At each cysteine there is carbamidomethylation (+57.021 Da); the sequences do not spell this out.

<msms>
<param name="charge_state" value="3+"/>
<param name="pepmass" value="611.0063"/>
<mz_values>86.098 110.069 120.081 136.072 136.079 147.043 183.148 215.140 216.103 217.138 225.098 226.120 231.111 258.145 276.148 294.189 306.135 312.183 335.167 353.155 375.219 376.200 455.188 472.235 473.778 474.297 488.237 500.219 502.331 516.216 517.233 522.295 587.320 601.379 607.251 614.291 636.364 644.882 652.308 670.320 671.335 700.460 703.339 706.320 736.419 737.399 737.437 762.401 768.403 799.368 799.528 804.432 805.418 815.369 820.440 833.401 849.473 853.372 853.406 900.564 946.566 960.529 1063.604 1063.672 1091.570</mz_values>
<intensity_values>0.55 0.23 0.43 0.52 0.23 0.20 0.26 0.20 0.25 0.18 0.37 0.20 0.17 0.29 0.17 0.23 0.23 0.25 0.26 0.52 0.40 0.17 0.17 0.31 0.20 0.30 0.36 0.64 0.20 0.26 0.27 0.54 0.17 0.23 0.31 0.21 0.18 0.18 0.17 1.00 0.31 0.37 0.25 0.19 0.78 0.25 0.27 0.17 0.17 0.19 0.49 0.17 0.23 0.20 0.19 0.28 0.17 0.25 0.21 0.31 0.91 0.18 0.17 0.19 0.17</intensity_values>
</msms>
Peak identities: imm(L/I) at 86.098 | y(4) at 502.331 | y(11)-NH3++ at 636.364 | y(11)++ at 644.882 | y(6) at 700.460 | b(7) at 768.403 | y(7) at 799.528 | y(8) at 900.564
Proposed peptide: VDLTNPQYTVVVEIIK
ID confidence: 90%
Modifications: none
Molecular formula: C84H139N19O26
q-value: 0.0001
Protein: THUMP domain-containing protein 1 (THUMPD1, Q9NXG2)
Position in protein: 230-245
Protein's organism: Homo sapiens
Measured neutral mass: 1829.997 Da
Residues whose order the peaks leave open: V1-N5, P6-Q7, E13-K16

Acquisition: Sample origin: Homo sapiens. Conditions of this sample: strain: 201B7 induced pluripotent stem cell line (passage 32); material: cell lysate tryptic digest. Digested with trypsin. Instrument used: TripleTOF 5600.